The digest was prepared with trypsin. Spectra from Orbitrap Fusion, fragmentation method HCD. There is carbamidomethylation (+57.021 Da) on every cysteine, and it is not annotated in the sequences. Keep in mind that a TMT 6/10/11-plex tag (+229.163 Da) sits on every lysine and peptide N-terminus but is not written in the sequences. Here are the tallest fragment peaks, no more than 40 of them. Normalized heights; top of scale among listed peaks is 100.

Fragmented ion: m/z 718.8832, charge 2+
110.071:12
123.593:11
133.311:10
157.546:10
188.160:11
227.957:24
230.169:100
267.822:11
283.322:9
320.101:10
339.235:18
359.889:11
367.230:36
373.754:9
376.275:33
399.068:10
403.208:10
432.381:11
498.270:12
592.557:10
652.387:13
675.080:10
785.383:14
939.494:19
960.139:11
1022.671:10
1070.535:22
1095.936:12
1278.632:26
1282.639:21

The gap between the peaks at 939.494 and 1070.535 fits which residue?
Spacing 131.041 -> methionine (M), residue mass 131.040.

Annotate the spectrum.
376.275 = y1, 652.387 = y3, 939.494 = y6, 1070.535 = y7, 367.230 = b1, 498.270 = b2, 785.383 = b5, 339.235 = a1, 110.071 = immonium H, 230.169 = cleaved tag

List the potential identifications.
HMTGEFEK
Confidence in the match: 0.98

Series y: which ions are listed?
y1, y3, y6 and y7.

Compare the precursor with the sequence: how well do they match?
The computed m/z is 718.8840; the error is therefore -1.2 ppm.

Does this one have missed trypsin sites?
No, none.